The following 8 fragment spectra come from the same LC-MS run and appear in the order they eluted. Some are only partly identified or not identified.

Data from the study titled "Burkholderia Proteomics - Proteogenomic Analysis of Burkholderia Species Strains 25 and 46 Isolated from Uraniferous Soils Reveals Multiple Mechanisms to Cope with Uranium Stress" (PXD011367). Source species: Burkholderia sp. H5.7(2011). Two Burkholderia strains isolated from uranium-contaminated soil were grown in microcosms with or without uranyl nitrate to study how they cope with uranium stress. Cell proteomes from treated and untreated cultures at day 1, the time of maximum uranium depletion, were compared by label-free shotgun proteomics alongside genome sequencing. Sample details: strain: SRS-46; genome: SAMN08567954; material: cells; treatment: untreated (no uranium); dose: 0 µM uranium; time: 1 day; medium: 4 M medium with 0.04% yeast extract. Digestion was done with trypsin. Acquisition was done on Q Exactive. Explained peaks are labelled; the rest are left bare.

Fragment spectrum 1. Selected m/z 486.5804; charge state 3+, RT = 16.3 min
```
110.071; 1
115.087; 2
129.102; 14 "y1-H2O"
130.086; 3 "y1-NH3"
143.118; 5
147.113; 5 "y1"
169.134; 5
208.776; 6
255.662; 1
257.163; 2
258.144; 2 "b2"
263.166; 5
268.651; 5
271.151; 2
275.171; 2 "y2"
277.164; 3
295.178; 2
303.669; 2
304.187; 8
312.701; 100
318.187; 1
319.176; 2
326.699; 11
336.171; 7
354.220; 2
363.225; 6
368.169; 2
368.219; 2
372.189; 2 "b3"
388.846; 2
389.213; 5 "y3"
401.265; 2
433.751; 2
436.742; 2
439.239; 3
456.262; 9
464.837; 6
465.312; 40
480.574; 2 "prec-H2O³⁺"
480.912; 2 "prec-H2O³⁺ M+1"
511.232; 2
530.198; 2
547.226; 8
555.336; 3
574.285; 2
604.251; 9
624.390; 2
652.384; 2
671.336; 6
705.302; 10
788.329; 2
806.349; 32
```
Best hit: EKNRWEEPNQK
Posterior probability: 50%
Runners-up: nothing close

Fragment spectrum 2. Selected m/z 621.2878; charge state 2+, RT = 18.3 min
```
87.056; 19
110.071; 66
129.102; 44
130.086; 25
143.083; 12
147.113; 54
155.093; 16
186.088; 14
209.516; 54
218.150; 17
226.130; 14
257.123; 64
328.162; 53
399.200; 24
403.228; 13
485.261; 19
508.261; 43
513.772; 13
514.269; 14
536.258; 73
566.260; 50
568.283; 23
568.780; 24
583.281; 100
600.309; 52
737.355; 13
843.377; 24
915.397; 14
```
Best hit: none found

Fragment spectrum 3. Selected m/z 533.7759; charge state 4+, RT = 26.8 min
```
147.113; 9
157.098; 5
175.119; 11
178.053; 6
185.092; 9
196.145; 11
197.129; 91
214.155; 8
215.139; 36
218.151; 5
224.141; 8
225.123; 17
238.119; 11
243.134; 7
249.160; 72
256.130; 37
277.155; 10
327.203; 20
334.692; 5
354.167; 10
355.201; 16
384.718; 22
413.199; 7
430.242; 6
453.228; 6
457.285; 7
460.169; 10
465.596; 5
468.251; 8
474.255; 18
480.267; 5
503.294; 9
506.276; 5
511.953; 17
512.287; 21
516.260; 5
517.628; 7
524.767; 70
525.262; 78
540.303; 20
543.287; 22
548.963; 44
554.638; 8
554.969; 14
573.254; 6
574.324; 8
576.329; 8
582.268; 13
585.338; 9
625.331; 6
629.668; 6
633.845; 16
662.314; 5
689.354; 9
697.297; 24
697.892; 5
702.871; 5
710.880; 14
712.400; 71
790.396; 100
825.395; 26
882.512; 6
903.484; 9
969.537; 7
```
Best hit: not identified

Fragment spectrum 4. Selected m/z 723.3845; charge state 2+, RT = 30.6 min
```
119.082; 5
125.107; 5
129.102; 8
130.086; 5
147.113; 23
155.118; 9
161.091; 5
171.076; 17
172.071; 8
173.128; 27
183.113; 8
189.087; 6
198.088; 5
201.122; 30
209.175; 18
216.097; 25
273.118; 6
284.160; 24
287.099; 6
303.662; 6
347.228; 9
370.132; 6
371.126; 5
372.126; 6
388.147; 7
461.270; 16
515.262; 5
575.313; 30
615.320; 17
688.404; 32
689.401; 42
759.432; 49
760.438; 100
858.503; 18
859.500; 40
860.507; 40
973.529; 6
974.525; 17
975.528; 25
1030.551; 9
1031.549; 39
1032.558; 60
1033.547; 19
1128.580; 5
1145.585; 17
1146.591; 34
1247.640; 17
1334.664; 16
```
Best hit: no confident match
Seems to contain ions of: LSTNGDVALNNTVK [z=2] - y1 = 147.11; b2 = 201.12; y3 = 347.23; y4 = 461.27; y5 = 575.31; y7 = 759.43; y8 = 858.50; y9 = 973.53; y10 = 1030.55

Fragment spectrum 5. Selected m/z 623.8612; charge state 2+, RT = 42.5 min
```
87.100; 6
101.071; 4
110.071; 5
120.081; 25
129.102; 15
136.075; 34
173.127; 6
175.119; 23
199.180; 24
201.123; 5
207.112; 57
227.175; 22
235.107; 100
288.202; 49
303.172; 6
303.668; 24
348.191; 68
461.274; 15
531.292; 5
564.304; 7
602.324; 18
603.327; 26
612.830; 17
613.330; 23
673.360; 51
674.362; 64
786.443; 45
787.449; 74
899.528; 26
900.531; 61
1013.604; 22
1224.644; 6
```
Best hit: no peptide assigned

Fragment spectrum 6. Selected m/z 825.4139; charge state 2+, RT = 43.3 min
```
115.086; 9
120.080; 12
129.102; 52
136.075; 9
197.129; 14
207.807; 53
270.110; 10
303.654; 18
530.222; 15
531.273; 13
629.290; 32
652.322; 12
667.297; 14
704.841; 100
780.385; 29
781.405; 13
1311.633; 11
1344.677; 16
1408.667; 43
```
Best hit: unidentified

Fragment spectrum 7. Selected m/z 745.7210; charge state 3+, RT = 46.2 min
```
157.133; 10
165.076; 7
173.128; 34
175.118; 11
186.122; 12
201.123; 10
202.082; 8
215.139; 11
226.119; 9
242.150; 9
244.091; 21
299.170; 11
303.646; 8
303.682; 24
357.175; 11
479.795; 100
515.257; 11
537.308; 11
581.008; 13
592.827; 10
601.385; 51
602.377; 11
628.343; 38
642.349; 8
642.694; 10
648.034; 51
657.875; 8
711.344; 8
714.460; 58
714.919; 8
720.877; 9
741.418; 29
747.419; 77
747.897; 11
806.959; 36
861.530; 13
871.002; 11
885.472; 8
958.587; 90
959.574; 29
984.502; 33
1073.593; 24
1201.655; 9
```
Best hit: none found

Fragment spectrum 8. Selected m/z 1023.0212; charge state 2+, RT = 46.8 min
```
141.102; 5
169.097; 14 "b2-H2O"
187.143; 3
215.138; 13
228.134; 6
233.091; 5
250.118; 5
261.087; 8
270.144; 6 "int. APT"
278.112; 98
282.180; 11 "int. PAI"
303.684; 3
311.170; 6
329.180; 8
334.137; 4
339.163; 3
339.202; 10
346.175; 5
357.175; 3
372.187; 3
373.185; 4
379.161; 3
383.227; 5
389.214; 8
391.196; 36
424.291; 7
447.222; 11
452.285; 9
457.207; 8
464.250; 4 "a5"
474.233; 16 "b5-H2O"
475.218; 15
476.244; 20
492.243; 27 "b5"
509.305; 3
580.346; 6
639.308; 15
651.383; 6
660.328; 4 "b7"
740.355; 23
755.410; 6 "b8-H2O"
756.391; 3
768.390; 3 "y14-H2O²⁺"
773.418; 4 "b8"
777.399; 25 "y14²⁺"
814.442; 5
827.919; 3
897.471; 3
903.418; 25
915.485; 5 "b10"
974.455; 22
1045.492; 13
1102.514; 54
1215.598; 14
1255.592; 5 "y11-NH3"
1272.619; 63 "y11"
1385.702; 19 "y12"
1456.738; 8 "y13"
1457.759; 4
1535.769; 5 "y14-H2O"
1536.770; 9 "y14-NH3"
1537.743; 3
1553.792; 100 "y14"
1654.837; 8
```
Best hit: SVSAFPAIAAPTRC[+57.0215]PWGEK
Posterior probability: 60%
Runners-up: SVSAFAPIAAPTRC[+57.0215]PWGEK, 10%